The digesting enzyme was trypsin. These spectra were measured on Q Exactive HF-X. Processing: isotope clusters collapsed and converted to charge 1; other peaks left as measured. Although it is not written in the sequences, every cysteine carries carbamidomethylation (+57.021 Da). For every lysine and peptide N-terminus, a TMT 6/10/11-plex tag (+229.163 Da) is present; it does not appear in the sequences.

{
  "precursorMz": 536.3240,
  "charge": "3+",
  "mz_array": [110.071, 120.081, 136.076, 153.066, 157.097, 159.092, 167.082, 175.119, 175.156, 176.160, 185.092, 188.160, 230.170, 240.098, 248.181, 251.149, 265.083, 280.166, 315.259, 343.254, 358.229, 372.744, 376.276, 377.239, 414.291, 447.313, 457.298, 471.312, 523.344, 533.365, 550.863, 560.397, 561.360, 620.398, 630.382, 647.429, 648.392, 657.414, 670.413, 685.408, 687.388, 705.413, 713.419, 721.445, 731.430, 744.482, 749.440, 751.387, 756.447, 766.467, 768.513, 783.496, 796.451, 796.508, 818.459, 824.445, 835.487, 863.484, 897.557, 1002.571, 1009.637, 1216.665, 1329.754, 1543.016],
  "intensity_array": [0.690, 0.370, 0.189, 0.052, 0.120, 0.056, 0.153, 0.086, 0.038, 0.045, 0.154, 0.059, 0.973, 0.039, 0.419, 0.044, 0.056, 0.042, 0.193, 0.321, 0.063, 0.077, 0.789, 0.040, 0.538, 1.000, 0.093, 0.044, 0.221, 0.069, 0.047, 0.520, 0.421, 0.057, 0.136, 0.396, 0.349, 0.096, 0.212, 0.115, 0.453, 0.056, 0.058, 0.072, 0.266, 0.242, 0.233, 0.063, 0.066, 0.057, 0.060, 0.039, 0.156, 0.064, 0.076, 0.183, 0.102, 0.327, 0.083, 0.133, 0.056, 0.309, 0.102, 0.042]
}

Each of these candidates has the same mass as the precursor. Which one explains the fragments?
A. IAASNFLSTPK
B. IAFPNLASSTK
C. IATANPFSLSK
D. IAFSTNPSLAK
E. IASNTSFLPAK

Option D, IAFSTNPSLAK. Matched b and y fragment ions: 3 for A, 4 for B, 3 for C, 12 for D and 4 for E.

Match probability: 0.99
Identified fragments: y(1) +K = 376.276; y(2) +A = 447.313; y(3) +L = 560.397; y(4) +S = 647.429; y(5) +P = 744.482; y(5)²⁺ = 372.744; b(1) +I = 343.254; b(2) +A = 414.291; b(3) +F = 561.360; b(4) +S = 648.392; b(5) +T = 749.440; b(6) +N = 863.484; b(4)-H2O = 630.382; b(5)-H2O = 731.430; a(1) = 315.259; a(3) = 533.365; a(4) = 620.398; a(5) = 721.445; a(6) = 835.487; PS-CO internal = 157.097; PS-H2O internal = 167.082; PS internal = 185.092; imm(F) = 120.081; whole tag = 230.170